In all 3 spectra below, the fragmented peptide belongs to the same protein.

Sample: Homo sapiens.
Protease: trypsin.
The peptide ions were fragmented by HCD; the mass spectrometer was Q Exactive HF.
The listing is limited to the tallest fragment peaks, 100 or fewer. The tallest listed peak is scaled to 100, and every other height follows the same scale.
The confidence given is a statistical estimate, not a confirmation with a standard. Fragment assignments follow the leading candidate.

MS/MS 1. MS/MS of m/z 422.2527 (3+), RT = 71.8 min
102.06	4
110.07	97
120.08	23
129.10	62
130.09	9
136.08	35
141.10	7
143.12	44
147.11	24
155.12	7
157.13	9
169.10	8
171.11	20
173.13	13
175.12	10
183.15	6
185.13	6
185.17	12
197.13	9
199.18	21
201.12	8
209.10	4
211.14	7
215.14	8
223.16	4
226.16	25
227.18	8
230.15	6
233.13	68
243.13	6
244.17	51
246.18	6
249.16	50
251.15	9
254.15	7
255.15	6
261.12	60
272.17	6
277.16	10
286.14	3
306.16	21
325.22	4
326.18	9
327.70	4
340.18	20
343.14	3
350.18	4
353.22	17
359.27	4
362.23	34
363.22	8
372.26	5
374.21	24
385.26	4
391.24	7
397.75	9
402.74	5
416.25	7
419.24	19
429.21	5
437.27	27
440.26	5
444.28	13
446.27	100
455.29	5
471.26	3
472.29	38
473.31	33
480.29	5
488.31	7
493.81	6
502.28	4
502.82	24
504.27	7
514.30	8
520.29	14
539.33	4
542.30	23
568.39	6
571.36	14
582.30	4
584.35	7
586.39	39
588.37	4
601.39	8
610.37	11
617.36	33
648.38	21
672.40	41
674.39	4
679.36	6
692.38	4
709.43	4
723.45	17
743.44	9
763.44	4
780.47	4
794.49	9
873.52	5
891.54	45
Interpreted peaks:
- y1+, 147.11
- y2+, 244.17
- y3+, 372.26
- y4+, 473.31
- y5+, 586.39
- y6+, 723.45
- y6++, 362.23
- y7+, 794.49
- y7++, 397.75
- y8+, 891.54
- y8++, 446.27
- y9++, 502.82
- y10++, 584.35
- b2+, 261.12
- b3+, 374.21
- b4+, 471.26
- b5+, 542.30
- b6+, 679.36
- b6++, 340.18
- y1-H2O+, 129.10
- y1-NH3+, 130.09
- y2-H2O+, 226.16
- y4-H2O+, 455.29
- y5-H2O+, 568.39
- y6-H2O++, 353.22
- y8-H2O+, 873.52
- y8-H2O++, 437.27
- y9-H2O++, 493.81
- a2+, 233.13
- a5+, 514.30
- precursor-H2O+++, 416.25
- int. PA-CO, 141.10
- int. PA, 169.10
- int. IP-CO, 183.15
- int. IT-H2O, 197.13
- int. AH, 209.10
- int. IP, 211.14
- int. IT, 215.14
- int. HI-CO, 223.16
- int. TK, 230.15
- int. YI-CO, 249.16
- int. HI, 251.15
- int. YI, 277.16
- int. PAH, 306.16
- int. IPAH, 419.24
- int. HITK, 480.29
- int. PAHIT, 520.29
- int. PAHITK, 648.38
- imm. H, 110.07
- imm. Y, 136.08
Potential peptides:
  PYIPAHITKPK (prob. 99%)

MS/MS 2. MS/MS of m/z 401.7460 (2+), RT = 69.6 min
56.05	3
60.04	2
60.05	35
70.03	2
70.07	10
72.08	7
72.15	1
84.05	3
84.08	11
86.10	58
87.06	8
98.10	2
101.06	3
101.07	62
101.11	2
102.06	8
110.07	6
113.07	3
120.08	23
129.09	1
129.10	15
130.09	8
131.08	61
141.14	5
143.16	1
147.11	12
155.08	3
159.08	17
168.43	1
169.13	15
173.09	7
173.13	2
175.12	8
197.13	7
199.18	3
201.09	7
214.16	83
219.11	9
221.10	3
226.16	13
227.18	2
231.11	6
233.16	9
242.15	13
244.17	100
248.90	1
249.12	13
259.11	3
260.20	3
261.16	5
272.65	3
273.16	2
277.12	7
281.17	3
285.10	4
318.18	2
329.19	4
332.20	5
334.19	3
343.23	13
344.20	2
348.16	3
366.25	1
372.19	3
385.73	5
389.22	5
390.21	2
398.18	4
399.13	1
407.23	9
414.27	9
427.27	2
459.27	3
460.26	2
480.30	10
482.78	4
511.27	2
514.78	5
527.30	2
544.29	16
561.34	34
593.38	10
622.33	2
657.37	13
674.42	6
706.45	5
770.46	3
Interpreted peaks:
- y1+, 147.11
- y2+, 244.17
- y3+, 343.23
- y4+, 414.27
- y5+, 561.34
- y5++, 281.17
- y6+, 674.42
- b2+, 242.15
- b3+, 389.22
- b4+, 460.26
- y1-H2O+, 129.10
- y1-NH3+, 130.09
- y2-H2O+, 226.16
- a1+, 101.07
- a2+, 214.16
- int. VP-CO, 169.13
- int. VP, 197.13
- int. FA, 219.11
- int. LF-CO, 233.16
- int. LF, 261.16
- int. FAV, 318.18
- int. LFA, 332.20
- imm. P, 70.07
- imm. V, 72.08
- imm. K-NH3, 84.08
- imm. L/I, 86.10
- imm. K, 101.11
- imm. F, 120.08
Potential peptides:
  [+57.0215]-ALFAVPK (prob. 90%)

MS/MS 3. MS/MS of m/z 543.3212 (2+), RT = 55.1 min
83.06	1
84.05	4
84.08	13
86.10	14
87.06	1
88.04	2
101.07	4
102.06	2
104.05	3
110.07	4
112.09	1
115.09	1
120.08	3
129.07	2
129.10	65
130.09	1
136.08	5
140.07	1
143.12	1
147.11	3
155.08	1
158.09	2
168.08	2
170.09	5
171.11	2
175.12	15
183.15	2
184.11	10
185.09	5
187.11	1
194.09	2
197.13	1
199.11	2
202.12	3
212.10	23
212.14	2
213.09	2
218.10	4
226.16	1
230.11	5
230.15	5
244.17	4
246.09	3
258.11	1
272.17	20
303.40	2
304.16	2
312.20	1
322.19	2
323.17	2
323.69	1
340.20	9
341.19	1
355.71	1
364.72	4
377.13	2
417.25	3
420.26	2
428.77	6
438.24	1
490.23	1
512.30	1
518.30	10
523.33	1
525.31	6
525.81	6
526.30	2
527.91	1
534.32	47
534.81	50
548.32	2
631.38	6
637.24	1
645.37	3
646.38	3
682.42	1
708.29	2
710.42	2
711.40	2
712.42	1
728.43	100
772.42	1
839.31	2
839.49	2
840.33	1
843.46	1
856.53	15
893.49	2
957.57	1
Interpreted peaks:
- y1+, 175.12
- y2+, 304.16
- y3+, 417.25
- y4+, 518.30
- y5+, 631.38
- y6+, 728.43
- y6++, 364.72
- y7+, 856.53
- y7++, 428.77
- y8+, 957.57
- b2+, 230.11
- y1-NH3+, 158.09
- y6-H2O+, 710.42
- y6-NH3+, 711.40
- y6-H2O++, 355.71
- y7-NH3++, 420.26
- b2-H2O+, 212.10
- b2-NH3+, 213.09
- b3-H2O+, 340.20
- b3-NH3+, 341.19
- b4-NH3+, 438.24
- a1+, 101.07
- a2+, 202.12
- precursor-H2O++, 534.32
- precursor-NH3++, 534.81
- int. TK-H2O, 212.14
- int. KP, 226.16
- int. TK, 230.15
- int. PLT, 312.20
- imm. E-H2O, 84.05
- imm. K-NH3, 84.08
- imm. L/I, 86.10
- imm. E, 102.06
- imm. R-NH3, 112.09
Potential peptides:
  QTKPLTLER (prob. 99%)

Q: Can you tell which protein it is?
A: Cleavage and polyadenylation specificity factor subunit 5 (NUDT21, O43809).

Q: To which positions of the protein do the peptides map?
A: QTKPLTLER (27-35), PYIPAHITKPK (159-169), ALFAVPK (183-189).

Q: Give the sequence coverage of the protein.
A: The sequence coverage is 27 of 227 residues, equal to 12%.